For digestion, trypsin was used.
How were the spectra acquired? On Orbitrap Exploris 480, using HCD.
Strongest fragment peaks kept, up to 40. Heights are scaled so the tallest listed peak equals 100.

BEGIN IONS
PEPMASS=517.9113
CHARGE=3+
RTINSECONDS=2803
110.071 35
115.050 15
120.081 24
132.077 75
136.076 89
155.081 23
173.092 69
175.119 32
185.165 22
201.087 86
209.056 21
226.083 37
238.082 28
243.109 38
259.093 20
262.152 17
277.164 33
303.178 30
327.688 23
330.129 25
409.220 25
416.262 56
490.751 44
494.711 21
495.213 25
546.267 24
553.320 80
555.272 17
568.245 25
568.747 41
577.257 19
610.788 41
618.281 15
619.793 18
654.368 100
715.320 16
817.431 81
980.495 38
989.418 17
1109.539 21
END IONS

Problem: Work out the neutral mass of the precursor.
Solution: The expression (m/z − 1.00728) × 3 evaluates to 1550.712 Da.

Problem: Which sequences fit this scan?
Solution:
  NQAEEYYTHLQR, almost certain

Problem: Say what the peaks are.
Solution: Imm-H (110.07); Imm-Y (136.08); int(AE-28) (173.09); y_1 (175.12); int(AE) (201.09); b_2-17 (226.08); b_2 (243.11); int(EE) (259.09); y_4^2 (277.16); y_2 (303.18); y_5^2 (327.69); int(AEE) (330.13); y_6^2 (409.22); y_3 (416.26); y_7^2 (490.75); y_8-18^2 (546.27); y_4 (553.32); y_8^2 (555.27); y_9-18^2 (610.79); y_9^2 (619.79); y_5 (654.37); y_6 (817.43); y_7 (980.50); y_8 (1109.54)